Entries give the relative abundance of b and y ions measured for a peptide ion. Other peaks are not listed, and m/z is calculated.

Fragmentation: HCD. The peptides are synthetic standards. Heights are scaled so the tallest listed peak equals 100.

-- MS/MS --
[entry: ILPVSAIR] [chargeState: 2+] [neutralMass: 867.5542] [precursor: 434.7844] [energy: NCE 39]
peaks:
(175.119, 31)(y1) (227.175, 7)(b2) (288.203, 4)(y2) (321.700, 10)(y6^2+) (359.240, 6)(y3)
(446.272, 100)(y4) (545.341, 58)(y5) (642.393, 86)(y6) (755.477, 2)(y7)

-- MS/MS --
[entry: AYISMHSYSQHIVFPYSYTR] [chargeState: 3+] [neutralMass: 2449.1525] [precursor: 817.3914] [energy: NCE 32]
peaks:
(175.119, 23)(y1) (235.108, 28)(b2) (653.288, 50)(b11^2+) (703.323, 12)(b6) (709.830, 16)(b12^2+)
(759.364, 15)(b13^2+) (786.378, 78)(y6) (874.426, 14)(y14^2+) (933.446, 78)(y7) (942.955, 24)(y15^2+)
(1032.515, 100)(y8) (1145.599, 38)(y9) (1168.509, 49)(b10) (1305.568, 12)(b11)

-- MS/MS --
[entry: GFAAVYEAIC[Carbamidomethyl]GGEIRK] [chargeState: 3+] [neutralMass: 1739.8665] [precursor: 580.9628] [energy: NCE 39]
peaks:
(147.113, 6)(y1) (205.097, 80)(b2) (276.134, 62)(b3) (301.685, 1)(y5^2+) (303.214, 7)(y2)
(347.171, 12)(b4) (410.211, 17)(y7^2+) (416.298, 20)(y3) (446.240, 1)(b5) (466.753, 6)(y8^2+)
(502.271, 8)(y9^2+) (545.341, 3)(y4) (566.793, 6)(y10^2+) (602.362, 9)(y5) (648.324, 11)(y11^2+)
(659.383, 50)(y6) (697.858, 3)(y12^2+) (733.377, 2)(y13^2+) (768.896, 1)(y14^2+) (819.414, 100)(y7)
(932.498, 40)(y8) (1003.535, 49)(y9) (1132.578, 27)(y10) (1295.641, 18)(y11) (1394.710, 1)(y12)

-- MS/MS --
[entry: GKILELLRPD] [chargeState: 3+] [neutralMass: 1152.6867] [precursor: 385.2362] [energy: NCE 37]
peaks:
(134.045, 5)(y1) (186.124, 48)(b2) (231.098, 62)(y2) (299.208, 40)(b3) (387.199, 38)(y3)
(412.292, 15)(b4) (428.250, 9)(y7^2+) (500.283, 100)(y4) (541.334, 10)(b5) (613.367, 34)(y5)
(742.409, 4)(y6)

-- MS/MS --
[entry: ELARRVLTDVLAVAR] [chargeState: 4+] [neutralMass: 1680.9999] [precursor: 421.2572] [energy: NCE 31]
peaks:
(173.116, 1)(y3^2+) (175.119, 10)(y1) (208.634, 1)(y4^2+) (246.156, 10)(y2) (345.224, 15)(y3)
(416.262, 35)(y4) (479.290, 1)(y9^2+) (527.804, 100)(b9^2+) (529.346, 4)(y5) (577.338, 29)(b10^2+)
(628.414, 1)(y6) (633.880, 12)(b11^2+) (669.399, 5)(b12^2+)

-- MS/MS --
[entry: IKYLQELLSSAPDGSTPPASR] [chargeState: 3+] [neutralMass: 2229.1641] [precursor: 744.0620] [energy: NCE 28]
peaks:
(175.119, 3)(y1) (215.624, 2)(y4^2+) (242.186, 2)(b2) (262.151, 3)(y2) (264.150, 13)(y5^2+)
(314.674, 1)(y6^2+) (333.188, 1)(y3) (388.221, 2)(b6^2+) (405.250, 1)(b3) (430.241, 8)(y4)
(444.763, 9)(b7^2+) (492.741, 100)(y10^2+) (501.305, 11)(b8^2+) (518.334, 2)(b4) (527.294, 61)(y5)
(544.821, 3)(b9^2+) (628.341, 17)(y6) (646.392, 4)(b5) (715.373, 9)(y7) (772.395, 31)(y8)
(775.435, 8)(b6) (887.422, 17)(y9) (888.519, 15)(b7) (984.474, 97)(y10) (1001.603, 10)(b8)
(1055.512, 5)(y11) (1088.635, 4)(b9) (1142.544, 3)(y12) (1175.667, 4)(b10) (1246.704, 15)(b11)

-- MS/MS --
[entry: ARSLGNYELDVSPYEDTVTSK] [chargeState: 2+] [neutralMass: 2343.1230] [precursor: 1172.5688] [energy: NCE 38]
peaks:
(147.113, 12)(y1) (234.145, 20)(y2) (335.193, 27)(y3) (428.262, 4)(b4) (434.261, 5)(y4)
(535.309, 10)(y5) (560.275, 4)(b10^2+) (650.336, 4)(y6) (891.432, 27)(b8) (1004.516, 10)(b9)
(1039.494, 8)(y9) (1119.543, 100)(b10) (1218.611, 13)(b11) (1305.643, 37)(b12) (1565.759, 5)(b14)
(1809.829, 8)(b16)

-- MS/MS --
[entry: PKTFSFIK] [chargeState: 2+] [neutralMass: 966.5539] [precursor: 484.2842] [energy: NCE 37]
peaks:
(147.113, 88)(y1) (226.155, 73)(b2) (260.197, 46)(y2) (327.203, 12)(b3) (407.265, 25)(y3)
(435.758, 9)(y7^2+) (474.271, 3)(b4) (494.297, 37)(y4) (561.303, 9)(b5) (641.366, 38)(y5)
(708.372, 20)(b6) (742.413, 100)(y6) (821.456, 6)(b7) (870.508, 47)(y7)

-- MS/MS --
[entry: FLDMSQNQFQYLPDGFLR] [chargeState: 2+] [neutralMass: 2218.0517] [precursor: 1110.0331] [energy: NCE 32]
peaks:
(175.119, 8)(y1) (261.160, 8)(b2) (288.203, 5)(y2) (376.187, 28)(b3) (435.271, 1)(y3)
(492.293, 43)(y4) (507.227, 2)(b4) (594.259, 3)(b5) (607.320, 3)(y5) (704.373, 100)(y6)
(722.318, 2)(b6) (817.457, 28)(y7) (836.361, 3)(b7) (964.419, 3)(b8) (980.520, 23)(y8)
(1108.579, 17)(y9) (1111.488, 2)(b9) (1239.546, 1)(b10) (1255.647, 22)(y10) (1383.706, 9)(y11)
(1402.610, 1)(b11) (1497.749, 15)(y12) (1625.807, 3)(y13) (1712.839, 7)(y14) (1843.880, 1)(y15)
(1958.906, 1)(y16)

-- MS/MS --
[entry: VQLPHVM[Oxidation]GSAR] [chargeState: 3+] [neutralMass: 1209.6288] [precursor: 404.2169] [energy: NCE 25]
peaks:
(175.119, 2)(y1) (228.134, 32)(b2) (246.156, 1)(y2) (288.169, 1)(b5^2+) (318.660, 3)(y6^2+)
(333.188, 1)(y3) (341.218, 3)(b3) (387.190, 67)(y7^2+) (390.210, 6)(y4) (435.716, 100)(y8^2+)
(483.247, 5)(b9^2+) (492.258, 79)(y9^2+) (537.245, 11)(y5) (556.287, 22)(y10^2+) (575.330, 2)(b5)
(636.313, 13)(y6) (773.372, 8)(y7) (870.425, 16)(y8)

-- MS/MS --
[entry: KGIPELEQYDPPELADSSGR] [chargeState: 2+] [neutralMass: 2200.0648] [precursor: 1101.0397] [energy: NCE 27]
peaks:
(175.119, 1)(y1) (299.208, 6)(b3) (406.204, 7)(y4) (638.387, 2)(b6) (705.353, 3)(y7)
(767.430, 3)(b7) (895.488, 3)(b8) (931.448, 2)(y9) (951.939, 22)(y17^2+) (1008.481, 3)(y18^2+)
(1028.501, 100)(y10) (1058.552, 5)(b9) (1143.528, 7)(y11) (1173.579, 67)(b10) (1306.591, 3)(y12)
(1434.650, 5)(y13) (1563.692, 2)(y14)